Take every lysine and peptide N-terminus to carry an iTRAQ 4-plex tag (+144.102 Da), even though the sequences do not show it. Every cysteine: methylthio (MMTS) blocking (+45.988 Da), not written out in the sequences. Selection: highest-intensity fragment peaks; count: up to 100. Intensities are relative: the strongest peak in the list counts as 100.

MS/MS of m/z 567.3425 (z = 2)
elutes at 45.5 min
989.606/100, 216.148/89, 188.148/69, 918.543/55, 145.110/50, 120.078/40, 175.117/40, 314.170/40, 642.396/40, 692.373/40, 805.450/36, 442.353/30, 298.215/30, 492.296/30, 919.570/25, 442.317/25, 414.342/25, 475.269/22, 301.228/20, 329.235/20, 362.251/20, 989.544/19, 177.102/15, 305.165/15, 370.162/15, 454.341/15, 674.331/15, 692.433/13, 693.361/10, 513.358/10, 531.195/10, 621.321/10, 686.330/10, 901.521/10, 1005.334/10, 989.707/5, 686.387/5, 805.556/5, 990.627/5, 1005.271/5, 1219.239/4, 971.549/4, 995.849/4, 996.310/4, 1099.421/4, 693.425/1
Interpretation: AILAELGFR
Probability correct: 0.99
Chemical formula: C50[13C]3H88N13[15N]O13
Matched intensity: 52%
Protein: Desiccation-related protein PCC13-62-like protein (COLO4_23383, A0A1R3IH37)
Residues: 98-106
Peak identities: 145.11 [intact tag], 175.12 [y1], 216.15 [b1], 298.22 [int. ILA], 305.17 [y2-NH3], 314.17 [int. LAE], 329.24 [b2], 442.32 [b3], 475.27 [y4-NH3], 492.30 [y4], 513.36 [b4], 642.40 [b5], 692.37 [y6], 805.45 [y7], 901.52 [y8-NH3], 918.54 [y8]

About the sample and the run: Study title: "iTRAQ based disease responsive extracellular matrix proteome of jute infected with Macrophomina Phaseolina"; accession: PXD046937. The sample comes from Corchorus olitorius. The sample: run type: fraction series; material: seedling extracellular matrix; extract: CaCl2-extracted cell wall proteins; itraq mix: uninfected control (114), Macrophomina phaseolina infected 24 h (115), 48 h (116), 96 h (117); fraction: SCX fraction 2. The protease here was trypsin. Which instrument? TripleTOF 6600.